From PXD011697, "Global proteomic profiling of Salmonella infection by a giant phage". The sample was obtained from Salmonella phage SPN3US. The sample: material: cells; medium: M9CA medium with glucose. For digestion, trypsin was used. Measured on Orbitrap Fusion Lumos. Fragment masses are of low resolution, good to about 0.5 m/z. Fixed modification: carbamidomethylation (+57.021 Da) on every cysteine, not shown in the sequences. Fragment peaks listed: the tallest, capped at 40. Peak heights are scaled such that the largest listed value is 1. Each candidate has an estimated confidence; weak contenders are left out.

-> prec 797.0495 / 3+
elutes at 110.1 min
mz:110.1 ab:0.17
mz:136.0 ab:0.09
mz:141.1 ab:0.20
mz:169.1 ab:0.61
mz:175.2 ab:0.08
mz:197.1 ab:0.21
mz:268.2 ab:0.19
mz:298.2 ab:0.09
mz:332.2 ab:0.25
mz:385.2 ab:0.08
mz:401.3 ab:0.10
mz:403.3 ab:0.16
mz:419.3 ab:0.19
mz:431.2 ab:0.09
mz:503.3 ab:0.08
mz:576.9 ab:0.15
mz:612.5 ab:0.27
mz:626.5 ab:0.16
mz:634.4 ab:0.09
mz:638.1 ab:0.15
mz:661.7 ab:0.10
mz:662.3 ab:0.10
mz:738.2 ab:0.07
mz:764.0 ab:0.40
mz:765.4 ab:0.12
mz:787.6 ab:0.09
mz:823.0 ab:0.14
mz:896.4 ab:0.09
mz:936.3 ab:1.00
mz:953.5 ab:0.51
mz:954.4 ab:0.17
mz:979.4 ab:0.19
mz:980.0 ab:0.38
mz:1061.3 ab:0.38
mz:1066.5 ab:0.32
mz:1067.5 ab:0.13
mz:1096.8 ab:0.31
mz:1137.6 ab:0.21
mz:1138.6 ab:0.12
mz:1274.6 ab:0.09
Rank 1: not identified
Measured neutral mass: 2388.127 Da